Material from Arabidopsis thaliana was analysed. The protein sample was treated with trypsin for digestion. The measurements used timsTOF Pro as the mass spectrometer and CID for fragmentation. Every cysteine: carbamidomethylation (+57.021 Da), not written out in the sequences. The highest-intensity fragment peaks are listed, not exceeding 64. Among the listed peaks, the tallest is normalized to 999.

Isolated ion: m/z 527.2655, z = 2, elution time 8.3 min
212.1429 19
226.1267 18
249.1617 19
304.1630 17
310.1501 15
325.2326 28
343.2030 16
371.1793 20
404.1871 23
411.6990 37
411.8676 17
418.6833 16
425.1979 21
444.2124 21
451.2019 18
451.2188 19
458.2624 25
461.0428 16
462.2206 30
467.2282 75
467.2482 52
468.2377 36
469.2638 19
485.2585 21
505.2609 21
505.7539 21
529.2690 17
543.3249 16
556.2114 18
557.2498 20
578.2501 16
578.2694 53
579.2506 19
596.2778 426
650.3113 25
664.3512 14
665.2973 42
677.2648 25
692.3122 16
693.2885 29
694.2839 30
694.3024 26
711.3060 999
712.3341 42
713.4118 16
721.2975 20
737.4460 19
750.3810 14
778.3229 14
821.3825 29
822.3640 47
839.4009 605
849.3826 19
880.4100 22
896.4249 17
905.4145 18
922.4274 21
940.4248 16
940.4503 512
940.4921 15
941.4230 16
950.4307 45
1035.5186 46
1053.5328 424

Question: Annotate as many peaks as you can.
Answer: 304.1630 = y2 +ER; 467.2282 = y3 +Y; 596.2778 = y4 +E; 711.3060 = y5 +D; 839.4009 = y6 +K; 940.4248 = y7 +T; 458.2624 = b4; 750.3810 = b6 +EY; 578.2501 = y4-H2O; 579.2506 = y4-NH3; 693.2885 = y5-H2O; 694.2839 = y5-NH3; 821.3825 = y6-H2O; 822.3640 = y6-NH3; 922.4274 = y7-H2O; 462.2206 = y7-NH3^2+; 325.2326 = b3-H2O; 1053.5328 = prec; 941.4230 = y7 M+1

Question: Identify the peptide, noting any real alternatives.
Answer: LTKDEYER 0.99

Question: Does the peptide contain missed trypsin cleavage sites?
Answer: 1 altogether: after K3.

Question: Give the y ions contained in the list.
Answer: y2, y3, y4, y5, y6 and y7.

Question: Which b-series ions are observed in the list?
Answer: b4 and b6.

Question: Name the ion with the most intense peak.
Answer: m/z 711.3060, ion y5, the last 5 residues (DEYER), charge 1+.